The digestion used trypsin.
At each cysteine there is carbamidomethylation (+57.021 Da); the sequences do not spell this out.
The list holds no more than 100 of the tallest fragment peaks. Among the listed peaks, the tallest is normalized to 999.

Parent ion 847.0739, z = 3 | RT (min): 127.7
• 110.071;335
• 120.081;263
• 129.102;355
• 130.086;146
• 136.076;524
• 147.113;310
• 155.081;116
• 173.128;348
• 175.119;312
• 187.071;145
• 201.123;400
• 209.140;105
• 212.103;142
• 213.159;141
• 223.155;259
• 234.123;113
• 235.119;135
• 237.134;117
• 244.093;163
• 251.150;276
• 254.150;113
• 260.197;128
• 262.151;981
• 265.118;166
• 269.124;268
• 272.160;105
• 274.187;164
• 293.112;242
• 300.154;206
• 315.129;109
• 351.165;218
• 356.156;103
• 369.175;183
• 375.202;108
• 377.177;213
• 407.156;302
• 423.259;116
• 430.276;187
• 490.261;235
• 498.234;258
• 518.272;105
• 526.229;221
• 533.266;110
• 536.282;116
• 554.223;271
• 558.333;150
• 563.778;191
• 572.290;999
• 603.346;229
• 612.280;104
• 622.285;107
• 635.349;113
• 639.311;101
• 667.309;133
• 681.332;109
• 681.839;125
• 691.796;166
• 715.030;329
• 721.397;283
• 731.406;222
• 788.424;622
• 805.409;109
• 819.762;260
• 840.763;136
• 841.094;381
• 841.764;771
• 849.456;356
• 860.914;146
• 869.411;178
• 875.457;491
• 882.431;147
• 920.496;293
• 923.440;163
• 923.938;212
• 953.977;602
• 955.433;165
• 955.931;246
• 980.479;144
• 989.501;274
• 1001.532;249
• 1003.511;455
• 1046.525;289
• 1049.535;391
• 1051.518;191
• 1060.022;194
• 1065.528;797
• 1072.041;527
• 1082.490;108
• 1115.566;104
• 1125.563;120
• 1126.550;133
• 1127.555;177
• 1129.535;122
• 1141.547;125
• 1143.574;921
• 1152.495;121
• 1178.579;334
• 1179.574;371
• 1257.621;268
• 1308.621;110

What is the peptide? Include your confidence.
YENFIQTDASINPGNSGGALIDSR
Chance of being right: 0.99

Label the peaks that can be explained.
120.081 [imm(F)] | 136.076 [imm(Y)] | 175.119 [y1] | 254.150 [internal-ASI-H2O] | 262.151 [y2] | 265.118 [a2] | 269.124 [internal-NPG] | 272.160 [internal-ASI] | 293.112 [b2] | 356.156 [internal-PGNS] | 375.202 [internal-NFI] | 377.177 [y3] | 407.156 [b3] | 490.261 [y4] | 526.229 [a4] | 554.223 [b4] | 563.778 [y12-NH3++] | 572.290 [y12++] | 603.346 [y5] | 639.311 [a5] | 667.309 [b5] | 731.406 [y7] | 788.424 [y8] | 875.457 [y9] | 989.501 [y10] | 1046.525 [y11] | 1082.490 [b9] | 1125.563 [y12-H2O] | 1126.550 [y12-NH3] | 1127.555 [y12-NH3 isotope] | 1143.574 [y12] | 1152.495 [b10-NH3] | 1179.574 [y23-H2O++] | 1257.621 [y13]

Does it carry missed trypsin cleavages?
No missed sites.

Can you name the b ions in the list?
b2, b3, b4, b5 and b9.